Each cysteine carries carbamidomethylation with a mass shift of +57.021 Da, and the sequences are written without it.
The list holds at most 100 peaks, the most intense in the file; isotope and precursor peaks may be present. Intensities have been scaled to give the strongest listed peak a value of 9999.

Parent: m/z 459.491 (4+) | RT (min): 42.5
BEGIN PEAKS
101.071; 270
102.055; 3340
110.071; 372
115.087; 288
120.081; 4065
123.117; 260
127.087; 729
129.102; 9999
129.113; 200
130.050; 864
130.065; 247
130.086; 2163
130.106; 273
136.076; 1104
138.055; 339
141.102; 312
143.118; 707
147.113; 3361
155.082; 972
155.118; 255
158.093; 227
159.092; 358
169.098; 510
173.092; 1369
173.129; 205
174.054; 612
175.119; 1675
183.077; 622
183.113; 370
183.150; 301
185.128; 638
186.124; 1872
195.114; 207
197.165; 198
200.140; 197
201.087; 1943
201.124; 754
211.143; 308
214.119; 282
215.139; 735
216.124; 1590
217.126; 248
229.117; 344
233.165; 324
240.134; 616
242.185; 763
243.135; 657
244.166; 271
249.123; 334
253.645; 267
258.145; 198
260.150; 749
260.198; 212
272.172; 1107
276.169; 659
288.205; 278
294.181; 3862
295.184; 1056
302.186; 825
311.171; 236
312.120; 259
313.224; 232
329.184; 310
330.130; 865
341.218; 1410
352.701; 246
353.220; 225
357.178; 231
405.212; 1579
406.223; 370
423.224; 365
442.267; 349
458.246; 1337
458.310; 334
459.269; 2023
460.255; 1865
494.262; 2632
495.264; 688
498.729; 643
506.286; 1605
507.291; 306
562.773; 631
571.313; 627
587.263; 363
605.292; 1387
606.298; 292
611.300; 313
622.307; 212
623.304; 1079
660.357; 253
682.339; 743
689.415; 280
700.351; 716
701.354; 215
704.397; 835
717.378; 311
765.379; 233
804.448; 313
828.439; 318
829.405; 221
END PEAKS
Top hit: IKAEEEKLEAAEAEFK, 99%
Molecular formula: C81H131N19O29
Cleavages seen: 12 of 15
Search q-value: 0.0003
Protein: Thioredoxin domain-containing protein (PTTT1_LOCUS926, A0A8J9T430)
Protein's organism: Phaeodactylum tricornutum
Neutral mass: 1833.935 Da
Residues whose order the peaks leave open: I1-K2, L8-E9
Identified fragments: 129.102 -> y1-H2O | 120.081 -> Imm-F | 294.181 -> y2 | 147.113 -> y1 | 102.055 -> Imm-E | 494.262 -> y4 | 130.086 -> y1-NH3 | 405.212 -> y3-H2O | 605.292 -> y5-H2O | 623.304 -> y5 | 295.184 -> y2 M+1 | 330.130 -> int(AEE) | 242.185 -> b2 | 682.339 -> b6-H2O | 700.351 -> b6 | 495.264 -> y4 M+1 | 276.169 -> y2-H2O | 571.313 -> b5 | 423.224 -> y3 | 442.267 -> b4 | 828.439 -> b7 | 329.184 -> int(KAE) | 606.298 -> y5-H2O M+1 | 312.120 -> int(AEE-H2O) | 311.171 -> int(KAE-H2O) | 765.379 -> y7 | 313.224 -> b3 | 701.354 -> b6 M+1

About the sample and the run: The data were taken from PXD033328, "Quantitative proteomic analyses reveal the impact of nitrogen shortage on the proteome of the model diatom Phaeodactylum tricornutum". Species: Phaeodactylum tricornutum. Conditions of this sample: strain: Pt1 CCMP2561; material: cells; time: 7 days. Proteins were subjected to digestion with trypsin. Recorded with HCD fragmentation (instrument: Q Exactive HF).